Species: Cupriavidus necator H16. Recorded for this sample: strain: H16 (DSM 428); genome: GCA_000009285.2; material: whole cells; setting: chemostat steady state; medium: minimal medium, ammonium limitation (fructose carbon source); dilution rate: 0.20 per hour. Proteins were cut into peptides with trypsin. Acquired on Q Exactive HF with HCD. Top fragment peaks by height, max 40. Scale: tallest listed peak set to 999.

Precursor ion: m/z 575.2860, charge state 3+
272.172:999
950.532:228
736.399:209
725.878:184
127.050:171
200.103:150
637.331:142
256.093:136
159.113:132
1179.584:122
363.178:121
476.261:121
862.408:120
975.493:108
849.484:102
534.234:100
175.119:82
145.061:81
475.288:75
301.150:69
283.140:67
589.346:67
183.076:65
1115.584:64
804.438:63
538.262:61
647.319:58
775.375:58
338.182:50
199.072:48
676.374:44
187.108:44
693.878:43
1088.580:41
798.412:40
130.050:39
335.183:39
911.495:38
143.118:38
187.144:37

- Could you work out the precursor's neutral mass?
  Subtract 1.00728 from the m/z and multiply the result by 3: 1722.836 Da.

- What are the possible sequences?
  GSEPGAHILSGAIM(ox)DPR (prob. 99%)

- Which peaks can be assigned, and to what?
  [(272.172, "y2"), (725.878, "y14^2"), (127.050, "b2-H2O"), (256.093, "b3-H2O"), (363.178, "internal PGAH"), (476.261, "internal PGAHI"), (862.408, "y8"), (975.493, "y9"), (534.234, "y4"), (175.119, "y1"), (145.061, "b2"), (589.346, "internal PGAHIL"), (647.319, "y5"), (775.375, "y7"), (693.878, "y14-CH4SO^2"), (1088.580, "y10"), (798.412, "y8-CH4SO"), (911.495, "y9-CH4SO")]

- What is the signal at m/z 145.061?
  Identity of m/z 145.061: b2 - the first 2 residues (GS), charge 1+.

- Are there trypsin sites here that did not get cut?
  There are none.